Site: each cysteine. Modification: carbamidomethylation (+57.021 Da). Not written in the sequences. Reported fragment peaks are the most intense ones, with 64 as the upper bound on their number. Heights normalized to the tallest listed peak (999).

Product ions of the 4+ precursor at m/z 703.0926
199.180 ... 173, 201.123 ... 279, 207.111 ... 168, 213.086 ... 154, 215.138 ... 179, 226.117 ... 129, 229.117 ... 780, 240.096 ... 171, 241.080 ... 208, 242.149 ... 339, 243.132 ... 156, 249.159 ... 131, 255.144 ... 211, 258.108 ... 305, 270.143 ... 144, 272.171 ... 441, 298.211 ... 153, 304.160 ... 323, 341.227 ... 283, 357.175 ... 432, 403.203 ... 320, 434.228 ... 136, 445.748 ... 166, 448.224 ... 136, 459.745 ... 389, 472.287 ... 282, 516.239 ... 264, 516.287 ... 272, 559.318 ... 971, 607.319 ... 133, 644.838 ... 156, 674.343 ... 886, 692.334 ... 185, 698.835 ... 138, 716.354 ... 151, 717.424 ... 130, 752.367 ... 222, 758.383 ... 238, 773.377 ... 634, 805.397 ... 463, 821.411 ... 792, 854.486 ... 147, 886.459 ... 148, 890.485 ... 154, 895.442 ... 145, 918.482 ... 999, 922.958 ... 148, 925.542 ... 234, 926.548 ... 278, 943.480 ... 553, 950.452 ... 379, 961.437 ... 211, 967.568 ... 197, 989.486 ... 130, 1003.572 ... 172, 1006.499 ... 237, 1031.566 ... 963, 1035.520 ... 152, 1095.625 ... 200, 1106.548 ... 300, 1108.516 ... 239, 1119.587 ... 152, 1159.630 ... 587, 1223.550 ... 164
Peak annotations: 272.171 y2 +PR, 472.287 y4 +SI, 559.318 y5 +S, 674.343 y6 +D, 821.411 y7 +F, 950.452 y8 +E, 1108.516 y10 +GT, 1223.550 y11 +D, 758.383 b7, 895.442 b8 +H, 448.224 b8++, 255.144 y2-NH3, 698.835 precursor-NH3++++
Peptide call: KGDVLNMHYTGKLEDGTEFDSSIPR - strong, 90%
Modifications: none | Precursor error: +0.9 ppm | Matched intensity: 26% | Cleavages seen: 10 of 24 | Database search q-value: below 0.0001 | Protein match: peptidylprolyl isomerase (FKBP2, A0A671YQ54) | Residues: 44-68 | Organism: Sparus aurata | Observed mass: 2808.341 Da | Order taken from the database: K1-M7, Y9-E14, G16-T17, S22-I23, P24-R25

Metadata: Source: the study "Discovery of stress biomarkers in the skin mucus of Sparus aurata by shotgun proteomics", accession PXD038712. The sample derives from Sparus aurata. Sample conditions: material: skin mucus; treatment: hypoxia. Digestion of the proteins employed trypsin. These spectra were measured on Q Exactive.